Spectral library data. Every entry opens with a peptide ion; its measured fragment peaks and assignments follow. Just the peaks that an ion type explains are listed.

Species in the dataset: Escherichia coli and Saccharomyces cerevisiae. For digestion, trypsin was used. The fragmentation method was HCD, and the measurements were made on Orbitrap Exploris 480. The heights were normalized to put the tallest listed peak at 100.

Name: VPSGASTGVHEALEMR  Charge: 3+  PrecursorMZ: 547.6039
129.102 | 7 internal-GV-CO
145.060 | 6 internal-SG
157.097 | 20 internal-GV
169.133 | 22 a2
175.119 | 16 y1
185.092 | 23 internal-PS
197.128 | 18 b2
216.099 | 9 internal-SGA
224.103 | 5 internal-PSG-H2O
242.113 | 7 internal-PSG
267.106 | 4 internal-HE
306.159 | 46 y2
313.151 | 5 internal-PSGA
435.201 | 8 y3
443.215 | 31 y7²⁺
514.583 | 38 y15³⁺
521.262 | 8 y9²⁺
571.783 | 13 y10²⁺
615.299 | 26 y11²⁺
619.321 | 34 y5
650.820 | 11 y12²⁺
657.327 | 8 b8
679.332 | 48 y13²⁺
713.841 | 15 y14-H2O²⁺
722.845 | 100 y14²⁺
748.363 | 35 y6
771.372 | 8 y15²⁺
771.876 | 12 y15²⁺ iso1
885.426 | 60 y7
984.492 | 5 y8
1041.517 | 25 y9
1142.565 | 11 y10
1229.595 | 6 y11
How sure: 0.90